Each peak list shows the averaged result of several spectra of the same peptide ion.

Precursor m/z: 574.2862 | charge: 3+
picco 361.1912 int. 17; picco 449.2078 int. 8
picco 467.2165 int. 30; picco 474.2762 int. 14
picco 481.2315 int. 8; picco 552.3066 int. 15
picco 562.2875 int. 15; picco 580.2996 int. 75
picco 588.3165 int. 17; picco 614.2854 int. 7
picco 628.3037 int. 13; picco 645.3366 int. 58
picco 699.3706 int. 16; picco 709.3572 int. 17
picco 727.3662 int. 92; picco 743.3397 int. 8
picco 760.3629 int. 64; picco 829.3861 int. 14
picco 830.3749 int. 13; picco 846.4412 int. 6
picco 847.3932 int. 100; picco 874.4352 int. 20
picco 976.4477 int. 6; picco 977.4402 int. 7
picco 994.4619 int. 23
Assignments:
| m/z | ion |
|---|---|
| 361.1912 | y2 +WR |
| 474.2762 | y3 +I |
| 588.3165 | y4 +N |
| 645.3366 | y5 +G |
| 760.3629 | y6 +D |
| 847.3932 | y7 +S |
| 994.4619 | y8 +F |
| 467.2165 | b4 |
| 580.2996 | b5 +I |
| 727.3662 | b6 +F |
| 874.4352 | b7 +F |
| 481.2315 | b8 2+ +S |
| 628.3037 | y5-NH3 |
| 743.3397 | y6-NH3 |
| 829.3861 | y7-H2O |
| 830.3749 | y7-NH3 |
| 976.4477 | y8-H2O |
| 977.4402 | y8-NH3 |
| 449.2078 | b4-H2O |
| 562.2875 | b5-H2O |
| 709.3572 | b6-H2O |
| 552.3066 | a5 |
| 699.3706 | a6 |
| 846.4412 | a7 |
Candidate peptides:
1. VHTEIFFSDGNIWR: 95%
Modifications: none
Matched intensity: 99%
Backbone bonds with an ion: 9 of 13
Residues whose order the peaks leave open: V1-E4, W13-R14

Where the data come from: Material from Zea mays was analysed. Peptides were fragmented with CID.